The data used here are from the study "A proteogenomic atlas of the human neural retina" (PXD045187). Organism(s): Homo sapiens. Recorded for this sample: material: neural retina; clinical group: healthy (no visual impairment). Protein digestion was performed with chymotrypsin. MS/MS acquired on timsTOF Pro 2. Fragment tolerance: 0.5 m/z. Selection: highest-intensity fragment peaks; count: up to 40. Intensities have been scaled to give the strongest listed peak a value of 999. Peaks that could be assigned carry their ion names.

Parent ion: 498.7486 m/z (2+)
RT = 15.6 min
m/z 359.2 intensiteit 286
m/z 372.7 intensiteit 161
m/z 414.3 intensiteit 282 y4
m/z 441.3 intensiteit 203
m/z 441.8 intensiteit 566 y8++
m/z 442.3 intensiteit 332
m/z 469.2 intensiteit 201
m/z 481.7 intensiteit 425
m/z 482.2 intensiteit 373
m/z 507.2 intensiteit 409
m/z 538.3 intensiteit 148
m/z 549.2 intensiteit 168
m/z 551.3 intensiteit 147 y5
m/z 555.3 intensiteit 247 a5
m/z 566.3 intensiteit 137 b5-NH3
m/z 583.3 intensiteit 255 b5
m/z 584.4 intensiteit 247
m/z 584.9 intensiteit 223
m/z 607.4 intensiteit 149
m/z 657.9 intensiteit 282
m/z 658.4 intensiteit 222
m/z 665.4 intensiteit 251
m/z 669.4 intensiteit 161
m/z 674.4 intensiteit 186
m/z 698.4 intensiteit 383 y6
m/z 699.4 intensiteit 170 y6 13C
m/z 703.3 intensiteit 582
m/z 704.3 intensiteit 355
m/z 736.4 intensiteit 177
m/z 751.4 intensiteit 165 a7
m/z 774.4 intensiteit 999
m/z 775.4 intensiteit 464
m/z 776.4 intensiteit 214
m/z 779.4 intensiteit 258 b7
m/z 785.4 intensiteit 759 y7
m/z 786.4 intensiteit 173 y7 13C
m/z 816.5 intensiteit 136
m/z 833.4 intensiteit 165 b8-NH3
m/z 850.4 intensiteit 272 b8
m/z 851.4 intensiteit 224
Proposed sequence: NPSFHPVAQ (prob. 99%)
Modified residues: none | Theoretical neutral mass: 995.4825 Da | Matched intensity: 34% | Cleavages seen: 7 of 8 | Protein match: Isoform 3 of Microtubule-associated protein 4 (MAP4, P27816-3) | Residues: 185-193 | Measured neutral mass: 995.483 Da | Termini: one end was not made by the enzyme | Order not fixed by the main ion series: P6-V7